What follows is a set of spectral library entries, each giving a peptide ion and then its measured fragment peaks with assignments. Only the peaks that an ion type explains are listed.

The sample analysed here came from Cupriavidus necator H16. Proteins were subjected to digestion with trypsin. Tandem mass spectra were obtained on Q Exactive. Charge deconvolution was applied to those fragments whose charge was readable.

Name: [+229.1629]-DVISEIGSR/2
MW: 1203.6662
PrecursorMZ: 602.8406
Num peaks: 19
102.06 9 immonium E
112.09 9 immonium R-NH3
158.09 16 y1-NH3
175.12 42 y1
230.17 79 whole tag
245.13 4 y2-NH3
302.15 6 y3-NH3
345.20 18 b1
416.27 6 a2
432.26 13 y4
444.27 11 b2
557.36 7 b3
644.38 8 b4
648.33 4 y6
755.41 4 b5-H2O
761.42 6 y7
773.42 18 b5
860.49 17 y8
1204.67 100 prec
Reliability: 98%